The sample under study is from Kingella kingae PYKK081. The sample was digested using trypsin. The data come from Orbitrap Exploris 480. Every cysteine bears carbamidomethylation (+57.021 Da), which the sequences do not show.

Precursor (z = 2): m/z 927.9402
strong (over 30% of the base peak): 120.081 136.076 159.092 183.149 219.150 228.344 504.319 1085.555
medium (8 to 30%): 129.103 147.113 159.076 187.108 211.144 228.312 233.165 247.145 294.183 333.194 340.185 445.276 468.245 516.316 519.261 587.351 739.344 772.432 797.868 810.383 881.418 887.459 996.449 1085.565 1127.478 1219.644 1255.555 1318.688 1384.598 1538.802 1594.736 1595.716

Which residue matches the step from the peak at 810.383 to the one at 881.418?
For a gap of 71.035, the match is alanine (A), with residue mass 71.037.

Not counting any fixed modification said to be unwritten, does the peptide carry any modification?
No reportable modification.

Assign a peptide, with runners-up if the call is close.
FIPLEQMDAAGYGEWK (confidence 0.99)

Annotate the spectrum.
159.092 (imm. W); 136.076 (imm. Y); 120.081 (imm. F); 996.449 (y9); 881.418 (y8); 233.165 (a2); 739.344 (y6); 147.113 (y1); 810.383 (y7); 1255.555 (y11); 1127.478 (y10); 797.868 (y14²⁺); 1384.598 (y12); 129.103 (y1-H2O); 333.194 (y2); 1594.736 (y14); 468.245 (PLEQ internal); 519.261 (y4)